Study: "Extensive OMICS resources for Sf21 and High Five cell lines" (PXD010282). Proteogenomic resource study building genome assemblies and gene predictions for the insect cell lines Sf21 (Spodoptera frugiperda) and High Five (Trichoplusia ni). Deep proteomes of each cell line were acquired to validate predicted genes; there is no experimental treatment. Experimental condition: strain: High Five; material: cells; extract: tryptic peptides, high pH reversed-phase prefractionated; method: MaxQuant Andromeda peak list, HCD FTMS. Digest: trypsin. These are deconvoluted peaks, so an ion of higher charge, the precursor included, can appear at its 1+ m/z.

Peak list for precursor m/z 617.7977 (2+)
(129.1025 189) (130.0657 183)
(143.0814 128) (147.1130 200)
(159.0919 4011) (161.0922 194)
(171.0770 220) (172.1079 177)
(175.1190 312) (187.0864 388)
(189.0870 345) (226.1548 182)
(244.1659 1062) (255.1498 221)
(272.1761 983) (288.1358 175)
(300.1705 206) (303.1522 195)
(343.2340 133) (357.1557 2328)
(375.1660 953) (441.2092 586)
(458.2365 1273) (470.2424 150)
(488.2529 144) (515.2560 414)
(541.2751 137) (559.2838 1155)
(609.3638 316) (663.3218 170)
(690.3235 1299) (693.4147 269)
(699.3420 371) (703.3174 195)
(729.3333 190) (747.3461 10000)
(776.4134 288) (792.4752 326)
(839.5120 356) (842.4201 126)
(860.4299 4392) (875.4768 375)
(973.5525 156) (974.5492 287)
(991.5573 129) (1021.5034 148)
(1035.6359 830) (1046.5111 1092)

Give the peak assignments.
y(1) at 175.1190 | y(4) at 458.2365 | y(5) at 559.2838 | y(6) at 690.3235 | y(7) at 747.3461 | y(8) at 860.4299 | y(9) at 1046.5111 | b(2) at 189.0870 | b(3) at 375.1660 | b(4) at 488.2529 | y(4)-NH3 at 441.2092 | y(5)-H2O at 541.2751 | y(7)-H2O at 729.3333 | y(8)-H2O at 842.4201 | b(2)-H2O at 171.0770 | b(3)-H2O at 357.1557 | b(4)-H2O at 470.2424 | a(2) at 161.0922 | internal WL-CO at 272.1761 | internal TW at 288.1358 | internal WL at 300.1705 | W immonium at 159.0919

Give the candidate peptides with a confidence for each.
STWLGMTPGER - firm

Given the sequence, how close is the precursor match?
The deviation from the calculated m/z of 617.7979 is -0.3 ppm.

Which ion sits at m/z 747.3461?
It is y(7) at m/z 747.3461: the last 7 residues (GMTPGER), charge 1+.

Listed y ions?
y1, y4, y5, y6, y7, y8 and y9.